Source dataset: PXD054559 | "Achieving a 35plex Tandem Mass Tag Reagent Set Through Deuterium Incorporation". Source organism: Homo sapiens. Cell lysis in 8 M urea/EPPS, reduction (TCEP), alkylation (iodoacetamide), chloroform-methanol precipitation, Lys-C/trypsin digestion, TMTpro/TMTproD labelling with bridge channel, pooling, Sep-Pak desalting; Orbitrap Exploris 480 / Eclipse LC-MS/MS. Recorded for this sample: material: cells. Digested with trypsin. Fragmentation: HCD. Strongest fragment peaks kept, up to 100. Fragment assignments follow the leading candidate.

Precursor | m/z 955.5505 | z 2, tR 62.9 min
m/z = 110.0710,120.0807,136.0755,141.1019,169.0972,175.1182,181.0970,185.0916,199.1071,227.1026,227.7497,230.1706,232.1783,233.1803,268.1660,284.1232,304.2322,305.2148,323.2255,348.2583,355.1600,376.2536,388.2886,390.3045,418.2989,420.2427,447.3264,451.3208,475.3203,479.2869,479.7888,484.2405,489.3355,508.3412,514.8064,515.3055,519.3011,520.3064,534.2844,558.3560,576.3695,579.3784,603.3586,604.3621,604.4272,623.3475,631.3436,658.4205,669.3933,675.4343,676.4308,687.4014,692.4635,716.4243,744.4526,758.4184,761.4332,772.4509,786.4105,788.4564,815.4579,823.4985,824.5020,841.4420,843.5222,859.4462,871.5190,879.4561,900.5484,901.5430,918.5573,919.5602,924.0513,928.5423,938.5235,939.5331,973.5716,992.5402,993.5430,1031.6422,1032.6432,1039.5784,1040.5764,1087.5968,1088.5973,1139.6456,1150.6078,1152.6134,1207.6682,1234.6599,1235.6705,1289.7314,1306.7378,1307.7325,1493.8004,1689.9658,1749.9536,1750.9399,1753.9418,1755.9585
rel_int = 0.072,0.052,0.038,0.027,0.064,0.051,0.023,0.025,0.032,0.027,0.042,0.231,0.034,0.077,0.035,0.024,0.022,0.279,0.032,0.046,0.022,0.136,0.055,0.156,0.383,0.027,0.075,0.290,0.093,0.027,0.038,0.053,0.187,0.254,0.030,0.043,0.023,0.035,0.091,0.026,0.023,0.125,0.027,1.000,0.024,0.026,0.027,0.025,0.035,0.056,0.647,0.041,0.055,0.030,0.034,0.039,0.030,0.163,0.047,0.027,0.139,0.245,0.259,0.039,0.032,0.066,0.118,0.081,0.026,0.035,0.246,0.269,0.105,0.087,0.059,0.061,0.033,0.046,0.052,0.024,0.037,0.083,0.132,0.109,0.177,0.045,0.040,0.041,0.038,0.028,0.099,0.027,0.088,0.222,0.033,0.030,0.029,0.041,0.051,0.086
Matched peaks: 604.3621 (b3), 676.4308 (y4), 418.2989 (b1), 451.3208 (y1), 305.2148 (whole tag), 824.5020 (y5 isotope), 508.3412 (y2), 823.4985 (y5), 489.3355 (b2), 772.4509 (b5), 390.3045 (a1), 579.3784 (y3), 871.5190 (b6), 1087.5968 (b8), 1306.7378 (y10), 1039.5784 (y7), 169.0972 (int. PA), 939.5331 (y6 isotope), 938.5235 (y6), 484.2405 (int. PAVTD), 120.0807 (immonium F), 268.1660 (int. PAV), 744.4526 (a5), 843.5222 (a6), 1234.6599 (b9), 141.1019 (int. PA-CO), 658.4205 (y4-H2O), 284.1232 (int. ADP), 576.3695 (a3), 355.1600 (int. ADPA)
Leading candidate: [TMTpro]-LADPAVTDFPAGK[TMTpro] (prob. 99%)
Modified residues: a TMTpro tag on the N-terminus and a TMTpro tag on K13
Chemical formula: C75[13C]14H142N16[15N]4O25
Share of listed intensity explained: 53%
Protein match: Zinc finger protein 346 (ZNF346, Q9UL40)
Protein positions: 225-237